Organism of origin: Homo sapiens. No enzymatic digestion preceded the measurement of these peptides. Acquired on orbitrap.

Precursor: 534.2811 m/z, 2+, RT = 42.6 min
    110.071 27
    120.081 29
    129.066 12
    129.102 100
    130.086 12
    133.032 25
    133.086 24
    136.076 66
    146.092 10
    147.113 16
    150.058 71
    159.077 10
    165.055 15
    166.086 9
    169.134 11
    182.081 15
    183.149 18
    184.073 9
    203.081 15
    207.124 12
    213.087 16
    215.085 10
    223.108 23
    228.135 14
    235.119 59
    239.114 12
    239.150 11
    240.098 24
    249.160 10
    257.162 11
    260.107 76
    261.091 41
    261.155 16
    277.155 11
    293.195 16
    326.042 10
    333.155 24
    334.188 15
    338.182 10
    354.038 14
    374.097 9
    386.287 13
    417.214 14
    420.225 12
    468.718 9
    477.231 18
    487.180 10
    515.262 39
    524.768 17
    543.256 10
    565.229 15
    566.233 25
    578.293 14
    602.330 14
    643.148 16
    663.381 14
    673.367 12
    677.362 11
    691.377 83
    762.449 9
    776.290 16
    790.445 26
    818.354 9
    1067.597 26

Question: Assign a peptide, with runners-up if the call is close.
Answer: KQYISAVQM
Probability: 99%
Other candidates: none in contention

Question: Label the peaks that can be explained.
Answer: y1 150.058; b2 257.162; b3 420.225; b6 691.377; b7 790.445; y2-H2O 260.107; y2-NH3 261.091; b2-H2O 239.150; b5-H2O 602.330; b6-H2O 673.367; a6 663.381; a7 762.449; Imm-Y 136.076